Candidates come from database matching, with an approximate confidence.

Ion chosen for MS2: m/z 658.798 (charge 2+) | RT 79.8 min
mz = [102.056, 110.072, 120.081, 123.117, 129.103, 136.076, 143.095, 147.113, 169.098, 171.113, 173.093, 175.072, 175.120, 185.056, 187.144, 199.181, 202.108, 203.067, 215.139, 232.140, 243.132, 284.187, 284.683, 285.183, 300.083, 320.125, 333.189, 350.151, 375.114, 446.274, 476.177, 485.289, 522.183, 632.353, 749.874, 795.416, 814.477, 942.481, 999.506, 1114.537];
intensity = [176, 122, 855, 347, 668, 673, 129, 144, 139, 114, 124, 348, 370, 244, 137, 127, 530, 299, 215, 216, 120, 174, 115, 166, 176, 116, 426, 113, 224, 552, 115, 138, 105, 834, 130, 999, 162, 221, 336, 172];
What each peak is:
- imm. F, 120.081
- imm. Y, 136.076
- a2, 175.072
- y1, 175.120
- b2-H2O, 185.056
- int IT-CO, 187.144
- b2, 203.067
- int IT, 215.139
- y2, 232.140
- b3-H2O, 300.083
- int DGF, 320.125
- y3, 333.189
- int YW, 350.151
- b4, 375.114
- y4, 446.274
- b5, 522.183
- y5, 632.353
- y6, 795.416
- y7, 942.481
- y8, 999.506
- y9, 1114.537
Call: DSDGFYWITGR (near certain)
Modified residues: none
Share of listed intensity explained: 67%
Cleavages seen: 9 of 10
Source protein: Acetyl-coenzyme A synthetase (Esi_0014_0168, D8LF03)
Position in protein: 539-549
Taxon: Ectocarpus siliculosus
Neutral mass: 1315.581 Da

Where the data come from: The analysed material came from Ectocarpus siliculosus. Experimental condition: strain: Ec32; material: histones from isolated nuclei; extract: acid-extracted histones, SDS-PAGE gel band, protease digest. The protein sample was treated with trypsin for digestion. Acquired on Q Exactive HF-X with HCD.